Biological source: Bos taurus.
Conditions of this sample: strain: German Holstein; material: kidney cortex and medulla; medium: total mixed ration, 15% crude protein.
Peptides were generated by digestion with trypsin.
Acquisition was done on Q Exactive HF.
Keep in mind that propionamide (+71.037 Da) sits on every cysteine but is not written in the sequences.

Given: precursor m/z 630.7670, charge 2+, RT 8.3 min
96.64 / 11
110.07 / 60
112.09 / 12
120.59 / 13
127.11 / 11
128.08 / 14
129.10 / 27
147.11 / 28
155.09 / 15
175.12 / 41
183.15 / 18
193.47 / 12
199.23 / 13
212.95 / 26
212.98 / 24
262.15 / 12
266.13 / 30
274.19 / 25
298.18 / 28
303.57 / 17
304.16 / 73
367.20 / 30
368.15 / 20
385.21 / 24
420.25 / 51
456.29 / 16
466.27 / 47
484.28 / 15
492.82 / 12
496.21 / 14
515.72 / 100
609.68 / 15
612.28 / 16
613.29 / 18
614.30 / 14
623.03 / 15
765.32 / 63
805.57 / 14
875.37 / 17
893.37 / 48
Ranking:
#1 TEHQMQSDER: almost certain
Chemical formula: C48H77N17O21S
Explained intensity: 45%
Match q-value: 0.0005
Protein match: Cordon-bleu WH2 repeat protein like 1 (COBLL1, A0A3Q1NNE9)
Location: 883-892
What each peak is: 515.72 is y8²⁺, 304.16 is y2, 765.32 is y6, 110.07 is immonium H, 893.37 is y7, 175.12 is y1, 266.13 is int HQ, 368.15 is b3, 875.37 is y7-H2O, 496.21 is b4, 112.09 is immonium R-NH3